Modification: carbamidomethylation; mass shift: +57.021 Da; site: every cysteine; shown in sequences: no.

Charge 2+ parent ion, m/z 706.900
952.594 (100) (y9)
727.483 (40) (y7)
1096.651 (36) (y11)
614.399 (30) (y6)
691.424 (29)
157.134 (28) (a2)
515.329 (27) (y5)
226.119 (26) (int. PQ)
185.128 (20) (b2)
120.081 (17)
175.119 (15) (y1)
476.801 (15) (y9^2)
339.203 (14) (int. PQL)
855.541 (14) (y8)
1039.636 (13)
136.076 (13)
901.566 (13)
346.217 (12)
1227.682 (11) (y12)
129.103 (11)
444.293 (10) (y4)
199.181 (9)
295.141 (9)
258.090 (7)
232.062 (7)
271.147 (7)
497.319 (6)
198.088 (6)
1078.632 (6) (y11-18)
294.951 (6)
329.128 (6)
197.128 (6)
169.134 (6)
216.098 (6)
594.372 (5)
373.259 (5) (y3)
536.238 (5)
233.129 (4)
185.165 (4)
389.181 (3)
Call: ALMGSPQLVAAVVR with an M+1 precursor (probable)
Mods: none
Share of listed intensity explained: 66%
Bonds covered: 10 of 13
Protein: Junction plakoglobin (JUP, P14923)
Observed mass: 1411.785 Da (M+1 peak)
Residues whose order the peaks leave open: A1-L2, G4-S5

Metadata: Source species: Homo sapiens. The proteins had been digested by trypsin. Fragmentation used: HCD.